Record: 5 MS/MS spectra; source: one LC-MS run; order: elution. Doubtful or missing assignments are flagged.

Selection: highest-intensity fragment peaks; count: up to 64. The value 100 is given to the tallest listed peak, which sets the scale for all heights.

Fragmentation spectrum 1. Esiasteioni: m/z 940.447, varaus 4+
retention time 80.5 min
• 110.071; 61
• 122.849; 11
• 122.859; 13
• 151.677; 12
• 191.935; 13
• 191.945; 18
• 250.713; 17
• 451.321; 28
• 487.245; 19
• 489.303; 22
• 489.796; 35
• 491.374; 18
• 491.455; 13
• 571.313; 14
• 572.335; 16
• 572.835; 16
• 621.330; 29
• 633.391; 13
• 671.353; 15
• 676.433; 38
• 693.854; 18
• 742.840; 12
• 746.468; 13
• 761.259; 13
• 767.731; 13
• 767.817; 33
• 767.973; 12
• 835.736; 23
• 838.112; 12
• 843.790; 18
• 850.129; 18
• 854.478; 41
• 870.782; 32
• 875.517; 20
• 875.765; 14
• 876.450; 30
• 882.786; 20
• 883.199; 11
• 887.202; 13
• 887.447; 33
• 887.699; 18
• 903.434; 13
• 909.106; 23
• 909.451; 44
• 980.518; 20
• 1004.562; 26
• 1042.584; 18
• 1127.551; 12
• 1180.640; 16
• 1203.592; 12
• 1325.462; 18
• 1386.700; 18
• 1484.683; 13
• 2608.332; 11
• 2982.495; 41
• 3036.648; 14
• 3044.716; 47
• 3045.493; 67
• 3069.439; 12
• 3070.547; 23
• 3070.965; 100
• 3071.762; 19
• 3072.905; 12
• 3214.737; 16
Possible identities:
1. [TMTpro]-SAAVLEEHAQEDTAQETHLSS[Phospho]PAES[Phospho]PQK[TMTpro] (0.55)
2. [TMTpro]-SAAVLEEHAQEDTAQETHLS[Phospho]SPAES[Phospho]PQK[TMTpro] (0.20)
3. [TMTpro]-SAAVLEEHAQEDTAQET[Phospho]HLSSPAES[Phospho]PQK[TMTpro] (0.05)
4. [TMTpro]-SAAVLEEHAQEDT[Phospho]AQETHLSSPAES[Phospho]PQK[TMTpro] (0.05)
These differ only in where the modification sits.
Organism: Mus musculus | Precursor neutral mass: 3757.759 Da
Peaks accounted for for the first candidate:
• 110.071; 61 H immonium
• 122.849; 11 ?
• 122.859; 13 ?
• 151.677; 12 ?
• 191.935; 13 ?
• 191.945; 18 ?
• 250.713; 17 ?
• 451.321; 28 y1
• 487.245; 19 ?
• 489.303; 22 ?
• 489.796; 35 ?
• 491.374; 18 ?
• 491.455; 13 ?
• 571.313; 14 b8^2
• 572.335; 16 ?
• 572.835; 16 ?
• 621.330; 29 ?
• 633.391; 13 b4
• 671.353; 15 ?
• 676.433; 38 y3
• 693.854; 18 ?
• 742.840; 12 ?
• 746.468; 13 b5
• 761.259; 13 ?
• 767.731; 13 ?
• 767.817; 33 ?
• 767.973; 12 ?
• 835.736; 23 ?
• 838.112; 12 ?
• 843.790; 18 ?
• 850.129; 18 ?
• 854.478; 41 ?
• 870.782; 32 ?
• 875.517; 20 b6
• 875.765; 14 ?
• 876.450; 30 ?
• 882.786; 20 ?
• 883.199; 11 ?
• 887.202; 13 ?
• 887.447; 33 ?
• 887.699; 18 ?
• 903.434; 13 ?
• 909.106; 23 ?
• 909.451; 44 ?
• 980.518; 20 ?
• 1004.562; 26 b7
• 1042.584; 18 y7-98
• 1127.551; 12 ?
• 1180.640; 16 ?
• 1203.592; 12 ?
• 1325.462; 18 ?
• 1386.700; 18 ?
• 1484.683; 13 ?
• 2608.332; 11 ?
• 2982.495; 41 ?
• 3036.648; 14 ?
• 3044.716; 47 ?
• 3045.493; 67 ?
• 3069.439; 12 ?
• 3070.547; 23 ?
• 3070.965; 100 ?
• 3071.762; 19 ?
• 3072.905; 12 ?
• 3214.737; 16 ?

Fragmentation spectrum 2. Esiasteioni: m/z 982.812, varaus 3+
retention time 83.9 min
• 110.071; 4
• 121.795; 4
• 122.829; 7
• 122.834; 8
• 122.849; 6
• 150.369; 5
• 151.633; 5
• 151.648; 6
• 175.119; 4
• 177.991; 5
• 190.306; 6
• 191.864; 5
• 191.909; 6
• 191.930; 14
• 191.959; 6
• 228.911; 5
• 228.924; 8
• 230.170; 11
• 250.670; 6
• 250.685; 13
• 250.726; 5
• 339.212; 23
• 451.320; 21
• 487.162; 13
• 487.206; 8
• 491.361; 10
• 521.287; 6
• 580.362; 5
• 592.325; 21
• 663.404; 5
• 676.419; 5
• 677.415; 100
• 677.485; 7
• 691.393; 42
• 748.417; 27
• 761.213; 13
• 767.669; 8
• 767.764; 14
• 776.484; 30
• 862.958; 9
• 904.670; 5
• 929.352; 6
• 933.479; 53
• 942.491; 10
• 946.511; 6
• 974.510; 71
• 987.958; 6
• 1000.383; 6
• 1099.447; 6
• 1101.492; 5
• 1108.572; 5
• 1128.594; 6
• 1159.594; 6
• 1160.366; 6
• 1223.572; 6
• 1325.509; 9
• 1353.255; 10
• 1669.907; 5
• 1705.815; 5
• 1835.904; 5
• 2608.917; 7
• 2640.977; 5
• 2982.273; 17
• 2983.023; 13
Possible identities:
1. [TMTpro]-SEAVGPEPGSSGEETS[Phospho]DAVVPEK[TMTpro] (0.30)
2. [TMTpro]-SEAVGPEPGSS[Phospho]GEETSDAVVPEK[TMTpro] (0.25)
3. [TMTpro]-SEAVGPEPGS[Phospho]SGEETSDAVVPEK[TMTpro] (0.20)
4. [TMTpro]-SEAVGPEPGSSGEET[Phospho]SDAVVPEK[TMTpro] (0.15)
These differ only in where the modification sits.
Precursor neutral mass: 2945.414 Da
Peaks accounted for for the first candidate:
• 110.071; 4 ?
• 121.795; 4 ?
• 122.829; 7 ?
• 122.834; 8 ?
• 122.849; 6 ?
• 150.369; 5 ?
• 151.633; 5 ?
• 151.648; 6 ?
• 175.119; 4 ?
• 177.991; 5 ?
• 190.306; 6 ?
• 191.864; 5 ?
• 191.909; 6 ?
• 191.930; 14 ?
• 191.959; 6 ?
• 228.911; 5 ?
• 228.924; 8 ?
• 230.170; 11 ?
• 250.670; 6 ?
• 250.685; 13 ?
• 250.726; 5 ?
• 339.212; 23 y3^2
• 451.320; 21 y1
• 487.162; 13 ?
• 487.206; 8 ?
• 491.361; 10 ?
• 521.287; 6 b2
• 580.362; 5 y2
• 592.325; 21 b3
• 663.404; 5 ?
• 676.419; 5 ?
• 677.415; 100 y3
• 677.485; 7 ?
• 691.393; 42 b4
• 748.417; 27 b5
• 761.213; 13 ?
• 767.669; 8 ?
• 767.764; 14 ?
• 776.484; 30 y4
• 862.958; 9 ?
• 904.670; 5 ?
• 929.352; 6 ?
• 933.479; 53 ?
• 942.491; 10 ?
• 946.511; 6 a7
• 974.510; 71 b7
• 987.958; 6 ?
• 1000.383; 6 ?
• 1099.447; 6 ?
• 1101.492; 5 ?
• 1108.572; 5 ?
• 1128.594; 6 b9
• 1159.594; 6 ?
• 1160.366; 6 ?
• 1223.572; 6 ?
• 1325.509; 9 ?
• 1353.255; 10 ?
• 1669.907; 5 ?
• 1705.815; 5 ?
• 1835.904; 5 ?
• 2608.917; 7 ?
• 2640.977; 5 ?
• 2982.273; 17 ?
• 2983.023; 13 ?

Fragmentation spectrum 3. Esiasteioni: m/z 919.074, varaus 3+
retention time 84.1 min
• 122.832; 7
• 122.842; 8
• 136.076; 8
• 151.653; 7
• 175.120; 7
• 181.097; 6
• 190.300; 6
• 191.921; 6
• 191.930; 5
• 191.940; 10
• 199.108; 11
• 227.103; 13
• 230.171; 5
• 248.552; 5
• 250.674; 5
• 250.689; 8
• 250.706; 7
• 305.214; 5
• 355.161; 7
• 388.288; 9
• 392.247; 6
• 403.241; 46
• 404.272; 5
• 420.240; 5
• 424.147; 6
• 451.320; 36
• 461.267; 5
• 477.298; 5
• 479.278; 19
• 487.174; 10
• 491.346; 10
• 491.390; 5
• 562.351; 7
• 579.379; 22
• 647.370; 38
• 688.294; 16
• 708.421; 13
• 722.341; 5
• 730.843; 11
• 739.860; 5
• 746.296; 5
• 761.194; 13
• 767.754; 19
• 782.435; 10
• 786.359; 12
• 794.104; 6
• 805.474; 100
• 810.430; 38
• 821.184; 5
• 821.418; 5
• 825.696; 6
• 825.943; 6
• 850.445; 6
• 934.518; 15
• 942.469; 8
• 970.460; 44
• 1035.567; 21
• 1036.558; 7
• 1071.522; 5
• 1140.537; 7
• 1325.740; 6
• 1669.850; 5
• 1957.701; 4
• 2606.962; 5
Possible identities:
1. [TMTpro]-SSPAYC[Carbamidomethyl]TS[Phospho]SS[Phospho]DITEPEQK[TMTpro] (0.35)
2. [TMTpro]-SSPAYC[Carbamidomethyl]TS[Phospho]S[Phospho]SDITEPEQK[TMTpro] (0.35)
3. [TMTpro]-SSPAYC[Carbamidomethyl]TSS[Phospho]S[Phospho]DITEPEQK[TMTpro] (0.25)
These differ only in where the modification sits.
Organism: Mus musculus | Precursor neutral mass: 2754.200 Da
Peaks accounted for for the first candidate:
• 122.832; 7 ?
• 122.842; 8 ?
• 136.076; 8 Y immonium
• 151.653; 7 ?
• 175.120; 7 ?
• 181.097; 6 ?
• 190.300; 6 ?
• 191.921; 6 ?
• 191.930; 5 ?
• 191.940; 10 ?
• 199.108; 11 internal EP-28
• 227.103; 13 internal EP
• 230.171; 5 ?
• 248.552; 5 ?
• 250.674; 5 ?
• 250.689; 8 ?
• 250.706; 7 ?
• 305.214; 5 tag ion
• 355.161; 7 internal PEQ
• 388.288; 9 ?
• 392.247; 6 b1
• 403.241; 46 y4^2
• 404.272; 5 ?
• 420.240; 5 ?
• 424.147; 6 ?
• 451.320; 36 y1
• 461.267; 5 b2-18
• 477.298; 5 ?
• 479.278; 19 b2
• 487.174; 10 ?
• 491.346; 10 ?
• 491.390; 5 ?
• 562.351; 7 y2-17
• 579.379; 22 y2
• 647.370; 38 b4
• 688.294; 16 ?
• 708.421; 13 y3
• 722.341; 5 ?
• 730.843; 11 ?
• 739.860; 5 ?
• 746.296; 5 ?
• 761.194; 13 ?
• 767.754; 19 ?
• 782.435; 10 a5
• 786.359; 12 ?
• 794.104; 6 ?
• 805.474; 100 y4
• 810.430; 38 b5
• 821.184; 5 ?
• 821.418; 5 ?
• 825.696; 6 ?
• 825.943; 6 ?
• 850.445; 6 ?
• 934.518; 15 y5
• 942.469; 8 a6
• 970.460; 44 b6
• 1035.567; 21 y6
• 1036.558; 7 ?
• 1071.522; 5 ?
• 1140.537; 7 b8-98
• 1325.740; 6 ?
• 1669.850; 5 ?
• 1957.701; 4 ?
• 2606.962; 5 ?

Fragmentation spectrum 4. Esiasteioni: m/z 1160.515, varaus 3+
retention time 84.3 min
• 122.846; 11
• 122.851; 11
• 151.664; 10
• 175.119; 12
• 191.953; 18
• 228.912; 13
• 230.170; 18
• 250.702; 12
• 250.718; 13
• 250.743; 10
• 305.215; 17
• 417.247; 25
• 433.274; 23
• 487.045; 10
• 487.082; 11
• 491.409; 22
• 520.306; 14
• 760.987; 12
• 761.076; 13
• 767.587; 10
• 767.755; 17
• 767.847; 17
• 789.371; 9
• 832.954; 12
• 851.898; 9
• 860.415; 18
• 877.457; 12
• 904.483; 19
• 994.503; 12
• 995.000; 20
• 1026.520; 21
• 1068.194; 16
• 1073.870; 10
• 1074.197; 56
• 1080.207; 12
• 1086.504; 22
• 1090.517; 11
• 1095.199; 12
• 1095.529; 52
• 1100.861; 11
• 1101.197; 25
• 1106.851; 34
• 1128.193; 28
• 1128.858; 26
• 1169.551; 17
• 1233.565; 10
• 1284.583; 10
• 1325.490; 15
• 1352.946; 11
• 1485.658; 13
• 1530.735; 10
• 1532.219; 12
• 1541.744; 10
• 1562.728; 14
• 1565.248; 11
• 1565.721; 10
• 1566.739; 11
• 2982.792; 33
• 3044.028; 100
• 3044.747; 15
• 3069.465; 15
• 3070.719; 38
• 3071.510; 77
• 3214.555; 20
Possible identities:
1. [TMTpro]-QSMS[Phospho]S[Phospho]QSLDK[TMTpro]AAEDM[Oxidation]PEAEQDLER (0.30)
2. [TMTpro]-QSMS[Phospho]SQS[Phospho]LDK[TMTpro]AAEDM[Oxidation]PEAEQDLER (0.25)
3. [TMTpro]-QSM[Oxidation]S[Phospho]S[Phospho]QSLDK[TMTpro]AAEDMPEAEQDLER (0.15)
4. [TMTpro]-QSMSS[Phospho]QS[Phospho]LDK[TMTpro]AAEDM[Oxidation]PEAEQDLER (0.15)
These differ only in where the modification sits.
Organism: Mus musculus | Precursor neutral mass: 3478.523 Da
Peaks accounted for for the first candidate:
• 122.846; 11 ?
• 122.851; 11 ?
• 151.664; 10 ?
• 175.119; 12 y1
• 191.953; 18 ?
• 228.912; 13 ?
• 230.170; 18 ?
• 250.702; 12 ?
• 250.718; 13 ?
• 250.743; 10 ?
• 305.215; 17 tag ion
• 417.247; 25 y3
• 433.274; 23 b1
• 487.045; 10 ?
• 487.082; 11 ?
• 491.409; 22 ?
• 520.306; 14 b2
• 760.987; 12 ?
• 761.076; 13 ?
• 767.587; 10 ?
• 767.755; 17 ?
• 767.847; 17 ?
• 789.371; 9 y6
• 832.954; 12 ?
• 851.898; 9 ?
• 860.415; 18 y7
• 877.457; 12 ?
• 904.483; 19 ?
• 994.503; 12 ?
• 995.000; 20 ?
• 1026.520; 21 ?
• 1068.194; 16 ?
• 1073.870; 10 ?
• 1074.197; 56 ?
• 1080.207; 12 ?
• 1086.504; 22 y9
• 1090.517; 11 ?
• 1095.199; 12 ?
• 1095.529; 52 ?
• 1100.861; 11 ?
• 1101.197; 25 ?
• 1106.851; 34 ?
• 1128.193; 28 ?
• 1128.858; 26 ?
• 1169.551; 17 y10-64
• 1233.565; 10 y10
• 1284.583; 10 ?
• 1325.490; 15 ?
• 1352.946; 11 ?
• 1485.658; 13 ?
• 1530.735; 10 ?
• 1532.219; 12 ?
• 1541.744; 10 ?
• 1562.728; 14 ?
• 1565.248; 11 ?
• 1565.721; 10 ?
• 1566.739; 11 ?
• 2982.792; 33 ?
• 3044.028; 100 ?
• 3044.747; 15 ?
• 3069.465; 15 ?
• 3070.719; 38 ?
• 3071.510; 77 ?
• 3214.555; 20 ?

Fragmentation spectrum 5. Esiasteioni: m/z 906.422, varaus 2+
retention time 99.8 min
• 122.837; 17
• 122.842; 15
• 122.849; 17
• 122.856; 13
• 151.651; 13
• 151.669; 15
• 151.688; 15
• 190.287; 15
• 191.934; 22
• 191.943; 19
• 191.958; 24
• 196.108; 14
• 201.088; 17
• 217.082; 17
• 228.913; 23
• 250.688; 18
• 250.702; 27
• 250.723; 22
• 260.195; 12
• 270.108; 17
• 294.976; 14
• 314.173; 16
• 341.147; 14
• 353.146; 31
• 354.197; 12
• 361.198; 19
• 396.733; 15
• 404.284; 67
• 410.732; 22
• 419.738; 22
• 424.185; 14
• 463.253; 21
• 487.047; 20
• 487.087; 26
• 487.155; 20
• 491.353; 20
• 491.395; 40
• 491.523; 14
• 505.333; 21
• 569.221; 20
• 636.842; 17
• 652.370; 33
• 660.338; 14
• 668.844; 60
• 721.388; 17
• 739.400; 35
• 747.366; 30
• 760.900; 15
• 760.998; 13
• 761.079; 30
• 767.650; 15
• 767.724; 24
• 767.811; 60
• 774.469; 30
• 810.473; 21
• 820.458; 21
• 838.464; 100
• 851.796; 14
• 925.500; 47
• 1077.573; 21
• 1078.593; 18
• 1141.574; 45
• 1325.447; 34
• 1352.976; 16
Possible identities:
1. [TMTpro]-VTM[Oxidation]SVSTDTS[Phospho]AEAL (0.80)
2. [TMTpro]-VTM[Oxidation]SVSTDT[Phospho]SAEAL (0.15)
These differ only in where the modification sits.
Organism: Mus musculus | Precursor neutral mass: 1810.829 Da
Peaks accounted for for the first candidate:
• 122.837; 17 ?
• 122.842; 15 ?
• 122.849; 17 ?
• 122.856; 13 ?
• 151.651; 13 ?
• 151.669; 15 ?
• 151.688; 15 ?
• 190.287; 15 ?
• 191.934; 22 ?
• 191.943; 19 ?
• 191.958; 24 ?
• 196.108; 14 ?
• 201.088; 17 ?
• 217.082; 17 ?
• 228.913; 23 ?
• 250.688; 18 ?
• 250.702; 27 ?
• 250.723; 22 ?
• 260.195; 12 ?
• 270.108; 17 ?
• 294.976; 14 ?
• 314.173; 16 y3-18
• 341.147; 14 ?
• 353.146; 31 ?
• 354.197; 12 ?
• 361.198; 19 ?
• 396.733; 15 ?
• 404.284; 67 b1
• 410.732; 22 ?
• 419.738; 22 ?
• 424.185; 14 ?
• 463.253; 21 ?
• 487.047; 20 ?
• 487.087; 26 ?
• 487.155; 20 ?
• 491.353; 20 ?
• 491.395; 40 ?
• 491.523; 14 ?
• 505.333; 21 b2
• 569.221; 20 ?
• 636.842; 17 ?
• 652.370; 33 b3
• 660.338; 14 ?
• 668.844; 60 ?
• 721.388; 17 b4-18
• 739.400; 35 b4
• 747.366; 30 ?
• 760.900; 15 ?
• 760.998; 13 ?
• 761.079; 30 ?
• 767.650; 15 ?
• 767.724; 24 ?
• 767.811; 60 ?
• 774.469; 30 b5-64
• 810.473; 21 a5
• 820.458; 21 b5-18
• 838.464; 100 b5
• 851.796; 14 ?
• 925.500; 47 b6
• 1077.573; 21 b8-64
• 1078.593; 18 ?
• 1141.574; 45 b8
• 1325.447; 34 ?
• 1352.976; 16 ?

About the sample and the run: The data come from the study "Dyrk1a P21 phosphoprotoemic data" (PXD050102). The sample analysed here came from Mus musculus. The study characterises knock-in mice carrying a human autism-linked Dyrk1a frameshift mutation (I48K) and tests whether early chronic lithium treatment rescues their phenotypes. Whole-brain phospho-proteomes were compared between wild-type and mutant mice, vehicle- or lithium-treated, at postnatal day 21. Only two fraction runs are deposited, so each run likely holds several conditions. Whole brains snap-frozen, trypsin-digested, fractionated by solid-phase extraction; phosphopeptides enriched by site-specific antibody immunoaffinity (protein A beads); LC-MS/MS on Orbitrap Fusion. Conditions of this sample: material: whole brain; time: postnatal day 21; extract: phosphopeptide immunoaffinity enrichment. The sample was digested using trypsin. Mass spectrometer: Orbitrap Fusion. Fragmentation method: HCD.